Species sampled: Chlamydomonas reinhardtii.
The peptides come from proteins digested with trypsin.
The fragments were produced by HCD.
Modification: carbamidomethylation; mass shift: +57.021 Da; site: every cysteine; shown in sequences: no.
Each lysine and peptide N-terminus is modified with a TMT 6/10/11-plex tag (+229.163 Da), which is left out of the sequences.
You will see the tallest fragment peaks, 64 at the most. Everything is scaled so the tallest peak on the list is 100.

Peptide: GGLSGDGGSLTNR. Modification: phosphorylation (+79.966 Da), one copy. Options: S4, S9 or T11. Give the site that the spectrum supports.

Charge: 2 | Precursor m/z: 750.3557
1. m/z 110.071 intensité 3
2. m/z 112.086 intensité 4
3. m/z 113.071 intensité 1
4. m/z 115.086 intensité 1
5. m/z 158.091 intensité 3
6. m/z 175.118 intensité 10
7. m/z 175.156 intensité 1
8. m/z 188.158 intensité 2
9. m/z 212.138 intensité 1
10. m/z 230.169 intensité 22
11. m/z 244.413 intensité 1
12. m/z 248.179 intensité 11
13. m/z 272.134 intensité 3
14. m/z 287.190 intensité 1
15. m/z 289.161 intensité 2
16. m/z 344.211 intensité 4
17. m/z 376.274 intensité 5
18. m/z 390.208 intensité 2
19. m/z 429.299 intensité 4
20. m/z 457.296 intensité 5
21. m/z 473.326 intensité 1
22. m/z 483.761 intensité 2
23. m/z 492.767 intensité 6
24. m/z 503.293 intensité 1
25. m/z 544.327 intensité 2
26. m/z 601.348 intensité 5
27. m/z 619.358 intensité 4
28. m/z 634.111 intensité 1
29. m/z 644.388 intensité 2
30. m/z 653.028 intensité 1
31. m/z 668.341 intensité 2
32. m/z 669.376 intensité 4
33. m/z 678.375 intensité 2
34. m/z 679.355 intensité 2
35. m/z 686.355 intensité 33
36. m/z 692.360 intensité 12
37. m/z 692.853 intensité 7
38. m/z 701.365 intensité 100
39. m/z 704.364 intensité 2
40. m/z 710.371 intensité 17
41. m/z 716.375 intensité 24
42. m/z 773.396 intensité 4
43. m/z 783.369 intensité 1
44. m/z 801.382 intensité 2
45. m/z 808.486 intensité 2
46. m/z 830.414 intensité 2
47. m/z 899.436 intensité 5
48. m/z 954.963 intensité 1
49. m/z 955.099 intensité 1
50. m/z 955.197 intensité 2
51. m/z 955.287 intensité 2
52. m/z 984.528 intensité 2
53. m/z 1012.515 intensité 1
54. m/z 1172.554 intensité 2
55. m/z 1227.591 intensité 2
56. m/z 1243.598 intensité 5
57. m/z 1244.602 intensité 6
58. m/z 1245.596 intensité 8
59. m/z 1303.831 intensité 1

The modification must be on S9, not on T11, to fit y3+ at 390.208 and y4+ at 503.293. The assignment to S9 agrees with b5+ at 601.348, b6+ at 716.375 and b7+ at 773.396, while the assignment to S4 does not. Answer: S9 (GGLSGDGGS[+79.9663]LTNR).

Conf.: 0.99
Assigned peaks: Imm-R-NH3 (112.09); y1-NH3+ (158.09); y1+ (175.12); intact tag (230.17); y2-NH3+ (272.13); b1+ (287.19); y2+ (289.16); b2+ (344.21); y3+ (390.21); a3+ (429.30); b3+ (457.30); y4+ (503.29); b4+ (544.33); b5+ (601.35); y7-H3PO4+ (686.36); prec-H3PO4++ (701.37); b6+ (716.38); b7+ (773.40); y8-H3PO4+ (801.38); b8+ (830.41); b9-H3PO4+ (899.44); b10-H3PO4+ (1012.52)